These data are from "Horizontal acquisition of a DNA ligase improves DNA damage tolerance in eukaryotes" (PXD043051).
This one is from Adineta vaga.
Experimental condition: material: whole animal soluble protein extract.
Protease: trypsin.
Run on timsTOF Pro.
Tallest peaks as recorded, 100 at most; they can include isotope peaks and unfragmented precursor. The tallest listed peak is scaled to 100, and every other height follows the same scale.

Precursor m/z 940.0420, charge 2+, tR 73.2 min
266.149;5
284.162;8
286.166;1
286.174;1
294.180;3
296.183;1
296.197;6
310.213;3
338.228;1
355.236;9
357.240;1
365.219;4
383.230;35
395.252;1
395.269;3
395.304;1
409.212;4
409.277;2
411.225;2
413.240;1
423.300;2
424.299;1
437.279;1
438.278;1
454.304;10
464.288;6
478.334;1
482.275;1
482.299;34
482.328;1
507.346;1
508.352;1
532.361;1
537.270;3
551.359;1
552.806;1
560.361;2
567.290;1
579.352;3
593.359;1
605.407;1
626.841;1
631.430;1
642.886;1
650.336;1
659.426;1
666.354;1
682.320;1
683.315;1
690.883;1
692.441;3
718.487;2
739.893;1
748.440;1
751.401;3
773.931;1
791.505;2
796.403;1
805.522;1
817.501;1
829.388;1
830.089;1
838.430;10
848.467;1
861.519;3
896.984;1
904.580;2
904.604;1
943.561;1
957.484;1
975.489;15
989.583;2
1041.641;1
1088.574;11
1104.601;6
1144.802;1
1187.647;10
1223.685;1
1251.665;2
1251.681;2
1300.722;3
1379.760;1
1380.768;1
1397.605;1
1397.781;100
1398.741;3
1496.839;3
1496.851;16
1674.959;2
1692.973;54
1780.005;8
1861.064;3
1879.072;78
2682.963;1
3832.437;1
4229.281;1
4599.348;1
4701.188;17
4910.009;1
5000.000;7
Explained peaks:
y2 +FK 294.180
y3 +D 409.212
y4 +Q 537.270
y6 +TL 751.401
y7 +S 838.430
y8 +H 975.489
y9 +I 1088.574
y10 +V 1187.647
b6 593.359
b7 +V 692.441
b8 +V 791.505
b9 +I 904.580
b10 +H 1041.641
y8-H2O 957.484
p 1879.072
Proposed sequence: LSPVVPVVIHSTLQDFK (90%)
Modified residues: none
Error: +4.2 ppm
Share of listed intensity explained: 26%
Observed mass: 1878.069 Da